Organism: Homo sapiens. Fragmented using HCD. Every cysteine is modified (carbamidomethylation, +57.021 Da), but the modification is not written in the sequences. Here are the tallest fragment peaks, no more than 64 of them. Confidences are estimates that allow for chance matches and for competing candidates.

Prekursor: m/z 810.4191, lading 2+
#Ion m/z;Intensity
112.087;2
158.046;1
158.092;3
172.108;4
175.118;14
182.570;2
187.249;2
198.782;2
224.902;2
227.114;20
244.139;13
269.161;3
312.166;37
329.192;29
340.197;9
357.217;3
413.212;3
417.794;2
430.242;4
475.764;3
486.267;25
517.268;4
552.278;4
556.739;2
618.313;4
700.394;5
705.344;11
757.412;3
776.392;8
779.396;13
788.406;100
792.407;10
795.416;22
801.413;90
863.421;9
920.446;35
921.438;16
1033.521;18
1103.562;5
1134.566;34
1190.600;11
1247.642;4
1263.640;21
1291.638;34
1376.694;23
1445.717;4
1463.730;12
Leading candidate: SRLETLGSASTSTPGR (high, 99%)
Modified residues: none | Formula: C65H114N22O26 | Calculated monoisotopic mass: 1618.8275 Da | Mass error: -2.4 ppm | Share of listed intensity explained: 71% | Source protein: Sororin (CDCA5, Q96FF9) | Location: 147-162 | Precursor neutral mass: 1618.824 Da
Fragment assignments: 112.09 immonium R-NH3, 158.09 y1-NH3, 175.12 y1, 227.11 b2-NH3, 244.14 b2, 312.17 y3-NH3, 329.19 y3, 340.20 b3-NH3, 357.22 b3, 413.21 y4-NH3, 430.24 y4, 486.27 b4, 517.27 y5, 552.28 b11 2+, 618.31 y6, 700.39 b6, 705.34 y7, 757.41 b7, 776.39 y8, 801.41 prec-H2O 2+, 863.42 y9, 920.45 y10, 1033.52 y11, 1103.56 b11, 1134.57 y12, 1190.60 b12, 1263.64 y13, 1291.64 b13, 1376.69 y14, 1445.72 b15